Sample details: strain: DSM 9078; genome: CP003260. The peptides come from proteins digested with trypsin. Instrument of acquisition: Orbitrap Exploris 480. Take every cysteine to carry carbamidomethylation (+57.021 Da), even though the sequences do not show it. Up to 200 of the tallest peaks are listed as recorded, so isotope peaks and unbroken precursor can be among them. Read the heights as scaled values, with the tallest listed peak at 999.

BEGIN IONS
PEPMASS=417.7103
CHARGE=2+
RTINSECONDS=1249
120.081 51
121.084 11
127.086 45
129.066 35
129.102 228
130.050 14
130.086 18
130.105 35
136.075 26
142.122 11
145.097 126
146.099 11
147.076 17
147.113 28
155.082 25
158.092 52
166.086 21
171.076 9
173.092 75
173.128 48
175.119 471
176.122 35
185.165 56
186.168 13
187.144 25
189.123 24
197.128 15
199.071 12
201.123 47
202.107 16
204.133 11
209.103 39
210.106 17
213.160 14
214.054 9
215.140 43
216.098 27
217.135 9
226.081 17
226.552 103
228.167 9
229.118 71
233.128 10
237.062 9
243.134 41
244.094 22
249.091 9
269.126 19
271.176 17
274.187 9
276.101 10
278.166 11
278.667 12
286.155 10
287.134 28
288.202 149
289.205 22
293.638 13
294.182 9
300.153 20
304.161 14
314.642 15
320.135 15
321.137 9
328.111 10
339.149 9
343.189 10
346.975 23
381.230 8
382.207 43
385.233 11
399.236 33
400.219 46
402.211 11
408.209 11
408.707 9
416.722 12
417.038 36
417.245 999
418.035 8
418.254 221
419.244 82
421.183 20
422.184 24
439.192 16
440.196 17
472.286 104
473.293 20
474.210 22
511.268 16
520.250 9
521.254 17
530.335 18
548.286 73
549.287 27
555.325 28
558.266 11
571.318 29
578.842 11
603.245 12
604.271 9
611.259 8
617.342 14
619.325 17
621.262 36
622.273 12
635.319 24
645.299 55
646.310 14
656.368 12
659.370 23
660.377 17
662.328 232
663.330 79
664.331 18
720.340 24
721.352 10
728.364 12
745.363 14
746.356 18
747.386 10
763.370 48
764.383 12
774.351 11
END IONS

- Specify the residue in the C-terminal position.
  Residue: arginine (R).

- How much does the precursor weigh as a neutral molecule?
  833.406 Da, the result of (m/z minus 1.00728) times 2.

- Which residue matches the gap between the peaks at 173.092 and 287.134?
  The gap is 114.042, which matches asparagine (N), residue mass 114.043.

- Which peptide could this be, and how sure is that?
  {"ATNEMLR": "95%"}

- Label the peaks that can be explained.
  a(2)+	145.097
a(2)+ iso1	146.099
b(2)-H2O+	155.082
y(1)-NH3+	158.092
b(2)+	173.092
y(1)+	175.119
y(1)+ iso1	176.122
int(TN)	216.098
int(NE-H2O)	226.081
int(NE)	244.094
b(3)-H2O+	269.126
y(2)-NH3+	271.176
b(3)+	287.134
y(2)+	288.202
y(2)+ iso1	289.205
y(4)+	548.286
y(4)+ iso1	549.287
y(5)-NH3+	645.299
y(5)+	662.328
y(5)+ iso1	663.330
y(5)+ iso2	664.331
y(6)-H2O+	745.363
y(6)+	763.370

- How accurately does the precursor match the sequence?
  The error is -0.6 ppm relative to the theoretical m/z of 417.7105.

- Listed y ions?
  y1, y2, y4, y5 and y6.

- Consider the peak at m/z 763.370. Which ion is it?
  You are looking at y(6)+ at m/z 763.370, which corresponds to the last 6 residues (TNEMLR), charge 1+.